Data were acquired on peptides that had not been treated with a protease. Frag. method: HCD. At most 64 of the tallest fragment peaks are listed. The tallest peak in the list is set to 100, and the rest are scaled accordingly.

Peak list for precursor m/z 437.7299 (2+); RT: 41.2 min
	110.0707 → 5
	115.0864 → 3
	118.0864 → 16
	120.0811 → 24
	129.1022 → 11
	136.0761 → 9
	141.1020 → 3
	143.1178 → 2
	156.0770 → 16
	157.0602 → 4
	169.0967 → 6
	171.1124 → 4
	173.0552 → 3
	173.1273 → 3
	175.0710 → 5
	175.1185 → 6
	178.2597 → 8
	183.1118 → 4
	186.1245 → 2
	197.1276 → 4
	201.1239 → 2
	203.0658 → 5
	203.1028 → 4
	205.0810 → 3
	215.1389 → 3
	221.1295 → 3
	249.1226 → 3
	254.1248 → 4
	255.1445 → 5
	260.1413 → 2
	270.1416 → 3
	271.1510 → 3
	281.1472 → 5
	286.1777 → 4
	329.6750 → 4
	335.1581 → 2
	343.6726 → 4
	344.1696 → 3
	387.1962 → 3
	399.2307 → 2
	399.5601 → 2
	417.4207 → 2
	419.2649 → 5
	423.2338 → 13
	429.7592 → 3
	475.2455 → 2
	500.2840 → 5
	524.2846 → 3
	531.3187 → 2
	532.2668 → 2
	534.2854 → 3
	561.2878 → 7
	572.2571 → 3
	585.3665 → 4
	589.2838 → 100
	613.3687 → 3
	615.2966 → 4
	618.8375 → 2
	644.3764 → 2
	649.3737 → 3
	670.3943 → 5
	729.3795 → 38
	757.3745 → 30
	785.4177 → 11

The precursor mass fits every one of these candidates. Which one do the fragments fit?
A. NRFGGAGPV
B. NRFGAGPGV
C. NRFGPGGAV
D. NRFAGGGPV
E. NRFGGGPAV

It's E: NRFGGGPAV. Match counts for b and y ions: 6 for A, 4 for B, 5 for C, 4 for D and 8 for E.

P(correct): 0.99
Fragment annotation:
ion	m/z
b6	589.2838
a8	729.3795
b8	757.3745
imm(F)	120.0811
y1	118.0864
a6	561.2878
internal PA	169.0967
y3	286.1777
b2-NH3	254.1248
b7^2	343.6726
y2-H2O	171.1124
b6-NH3	572.2571
internal PA-CO	141.1020
b2	271.1510
b4	475.2455
b7-NH3^2	335.1581
b5	532.2668